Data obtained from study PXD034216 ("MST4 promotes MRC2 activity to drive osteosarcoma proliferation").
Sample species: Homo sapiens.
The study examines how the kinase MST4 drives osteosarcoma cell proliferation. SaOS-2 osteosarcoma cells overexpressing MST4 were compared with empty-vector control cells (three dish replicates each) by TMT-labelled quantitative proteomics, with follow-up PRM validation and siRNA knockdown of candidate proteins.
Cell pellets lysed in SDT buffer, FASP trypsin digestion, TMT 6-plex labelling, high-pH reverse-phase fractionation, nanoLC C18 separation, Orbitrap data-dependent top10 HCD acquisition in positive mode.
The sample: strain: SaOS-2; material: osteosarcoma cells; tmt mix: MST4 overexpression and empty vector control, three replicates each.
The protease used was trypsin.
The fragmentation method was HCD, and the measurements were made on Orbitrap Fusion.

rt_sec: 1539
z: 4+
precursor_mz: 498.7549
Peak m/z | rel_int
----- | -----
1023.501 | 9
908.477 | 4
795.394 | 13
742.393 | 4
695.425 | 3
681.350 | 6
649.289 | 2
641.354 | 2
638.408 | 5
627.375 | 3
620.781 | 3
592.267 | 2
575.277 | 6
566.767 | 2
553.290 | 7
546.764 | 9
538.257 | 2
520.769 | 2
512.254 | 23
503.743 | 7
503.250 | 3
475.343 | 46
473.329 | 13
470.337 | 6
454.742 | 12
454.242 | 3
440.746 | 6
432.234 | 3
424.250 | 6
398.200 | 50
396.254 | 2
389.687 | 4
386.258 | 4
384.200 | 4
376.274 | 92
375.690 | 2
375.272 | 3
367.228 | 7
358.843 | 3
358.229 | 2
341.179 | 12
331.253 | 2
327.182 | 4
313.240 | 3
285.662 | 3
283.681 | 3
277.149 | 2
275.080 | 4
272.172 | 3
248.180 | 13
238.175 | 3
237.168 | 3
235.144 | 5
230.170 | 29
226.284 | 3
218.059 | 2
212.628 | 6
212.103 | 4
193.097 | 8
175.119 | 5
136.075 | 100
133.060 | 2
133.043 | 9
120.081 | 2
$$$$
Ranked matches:
1. [TMT6plex]-H[Carbamidomethyl]EQNIDC[Carbamidomethyl]GGGYVK[TMT6plex]	highly likely
Modified residues: a TMT 6/10/11-plex tag on the N-terminus, carbamidomethylation on H1, carbamidomethylation on C7 and a TMT 6/10/11-plex tag on K13
Formula: C79[13C]8H136N22[15N]2O27S
Calculated mass: 1990.9937 Da
Precursor error: -1.6 ppm
Cleavages seen: 12 of 12
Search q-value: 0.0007
From protein: Calreticulin (CALR, P27797)
Location: 99-111
Precursor neutral mass: 1990.990 Da
Residues whose order the peaks leave open: none
Ions assigned:
133.04 Imm-C(cam)
136.08 Imm-Y
212.63 b1 2+
218.06 internal C[Carbamidomethyl]G
230.17 intact tag
238.18 y2 2+
275.08 internal C[Carbamidomethyl]GG
277.15 b2 2+
341.18 b3 2+
376.27 y1
389.69 b4-NH3 2+
396.25 a1
398.20 b4 2+
424.25 b1
454.74 b5 2+
475.34 y2
503.25 b6-H2O 2+
503.74 b6-NH3 2+
512.25 b6 2+
553.29 b2
592.27 b7 2+
620.78 b8 2+
638.41 y3
649.29 b9 2+
681.35 b3
695.43 y4
795.39 b4
908.48 b5
1023.50 b6